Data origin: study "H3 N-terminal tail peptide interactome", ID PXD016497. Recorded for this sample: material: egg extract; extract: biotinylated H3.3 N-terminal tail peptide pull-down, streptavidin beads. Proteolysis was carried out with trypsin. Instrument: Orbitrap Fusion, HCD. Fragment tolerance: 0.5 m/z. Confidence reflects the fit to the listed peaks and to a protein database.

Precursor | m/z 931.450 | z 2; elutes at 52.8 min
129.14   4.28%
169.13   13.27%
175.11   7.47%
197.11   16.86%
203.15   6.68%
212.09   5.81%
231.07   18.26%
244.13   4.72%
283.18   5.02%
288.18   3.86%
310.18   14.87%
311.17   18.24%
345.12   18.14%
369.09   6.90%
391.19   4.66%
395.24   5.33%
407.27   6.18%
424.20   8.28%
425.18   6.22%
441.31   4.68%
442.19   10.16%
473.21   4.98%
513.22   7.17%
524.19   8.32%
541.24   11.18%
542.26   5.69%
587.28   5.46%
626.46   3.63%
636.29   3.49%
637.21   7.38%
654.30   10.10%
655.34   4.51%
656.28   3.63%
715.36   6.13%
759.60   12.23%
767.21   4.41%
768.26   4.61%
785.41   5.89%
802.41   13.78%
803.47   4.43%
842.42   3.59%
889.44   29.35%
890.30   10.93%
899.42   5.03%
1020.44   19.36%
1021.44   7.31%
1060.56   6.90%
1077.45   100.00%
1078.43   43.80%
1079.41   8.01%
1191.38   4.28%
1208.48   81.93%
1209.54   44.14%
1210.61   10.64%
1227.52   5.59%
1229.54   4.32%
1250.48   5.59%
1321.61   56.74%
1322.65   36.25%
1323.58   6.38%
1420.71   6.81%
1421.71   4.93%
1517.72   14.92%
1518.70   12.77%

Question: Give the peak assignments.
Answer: 1077.45 = y10, 1208.48 = y11, 1321.61 = y12, 1209.54 = y11 isotope, 1078.43 = y10 isotope, 1322.65 = y12 isotope, 889.44 = y8, 1020.44 = y9, 231.07 = b2, 345.12 = b3, 1517.72 = y14, 802.41 = y7, 1518.70 = y14 isotope, 759.60 = y14++, 541.24 = b5, 890.30 = y8 isotope, 442.19 = b4, 654.30 = b6, 524.19 = b5-NH3, 424.20 = b4-H2O, 175.11 = y1, 637.21 = b6-NH3, 1021.44 = y9 isotope, 513.22 = a5, 1420.71 = y13, 203.15 = a2, 715.36 = y6, 587.28 = y5, 473.21 = y4, 1421.71 = y13 isotope, 768.26 = b7-NH3, 655.34 = b6 isotope, 803.47 = y7 isotope, 767.21 = b7-H2O, 288.18 = y2, 626.46 = a6, 842.42 = b8, 636.29 = b6-H2O

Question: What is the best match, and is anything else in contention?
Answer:
1. TENPVLMGMSSQNGQLR (prob. 99%)

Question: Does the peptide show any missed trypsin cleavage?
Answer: None present.

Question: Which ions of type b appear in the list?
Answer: b2, b3, b4, b5, b6 and b8.

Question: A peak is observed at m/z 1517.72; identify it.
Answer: For m/z 1517.72, the assignment is y14: the last 14 residues (PVLMGMSSQNGQLR), charge 1+.